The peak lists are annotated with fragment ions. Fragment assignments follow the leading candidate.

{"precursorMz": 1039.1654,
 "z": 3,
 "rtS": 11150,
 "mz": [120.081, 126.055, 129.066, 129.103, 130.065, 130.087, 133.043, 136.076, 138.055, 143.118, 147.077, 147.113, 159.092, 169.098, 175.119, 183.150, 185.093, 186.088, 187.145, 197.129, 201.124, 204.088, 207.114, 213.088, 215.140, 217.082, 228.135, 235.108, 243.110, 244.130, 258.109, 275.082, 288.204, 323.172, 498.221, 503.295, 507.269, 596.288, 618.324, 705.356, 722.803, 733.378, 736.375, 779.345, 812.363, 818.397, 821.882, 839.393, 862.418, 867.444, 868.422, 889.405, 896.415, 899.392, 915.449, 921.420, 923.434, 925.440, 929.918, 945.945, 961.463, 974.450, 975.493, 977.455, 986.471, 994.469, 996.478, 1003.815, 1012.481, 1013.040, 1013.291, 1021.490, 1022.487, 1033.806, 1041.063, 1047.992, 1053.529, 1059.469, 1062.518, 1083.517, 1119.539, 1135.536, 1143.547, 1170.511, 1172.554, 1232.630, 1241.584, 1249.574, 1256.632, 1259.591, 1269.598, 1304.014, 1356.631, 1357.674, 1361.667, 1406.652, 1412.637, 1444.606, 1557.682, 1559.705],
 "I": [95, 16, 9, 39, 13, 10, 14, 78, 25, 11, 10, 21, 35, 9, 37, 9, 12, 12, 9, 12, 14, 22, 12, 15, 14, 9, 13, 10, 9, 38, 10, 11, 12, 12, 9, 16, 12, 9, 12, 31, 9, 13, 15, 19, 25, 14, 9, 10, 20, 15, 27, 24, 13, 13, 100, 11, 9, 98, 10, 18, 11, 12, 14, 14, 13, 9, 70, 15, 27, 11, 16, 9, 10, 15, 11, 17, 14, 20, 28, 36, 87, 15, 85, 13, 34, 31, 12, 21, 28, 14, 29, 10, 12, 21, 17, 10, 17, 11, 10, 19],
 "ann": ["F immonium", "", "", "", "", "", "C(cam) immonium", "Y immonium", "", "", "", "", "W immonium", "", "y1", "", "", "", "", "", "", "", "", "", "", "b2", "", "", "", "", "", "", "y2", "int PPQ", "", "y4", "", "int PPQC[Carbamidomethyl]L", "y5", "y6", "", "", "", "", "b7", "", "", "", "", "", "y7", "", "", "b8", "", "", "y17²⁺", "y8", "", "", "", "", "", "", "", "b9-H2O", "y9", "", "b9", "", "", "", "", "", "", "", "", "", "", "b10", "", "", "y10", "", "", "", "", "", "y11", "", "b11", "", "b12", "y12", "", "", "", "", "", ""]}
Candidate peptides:
* TDPPQC[Carbamidomethyl]LSLAWSTDGQTLFAGYSDNTIR selected as M+1 | 90%
Elemental formula: C135H204N36O47S
Calculated mass: 3113.4400 Da
Bonds covered: 18 of 27
Measured neutral mass: 3114.474 Da (M+1 peak)
Order not fixed by the main ion series: T1-D2, P3-L7, T13-Q16, N25-T26

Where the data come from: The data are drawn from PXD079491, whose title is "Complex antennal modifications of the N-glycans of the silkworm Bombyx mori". Material from Bombyx mori was analysed. The sample: extract: HILIC glycopeptide enrichment, trypsin in-solution digest. Digestion was done with trypsin. Precursors were fragmented using HCD; instrument: Q Exactive HF.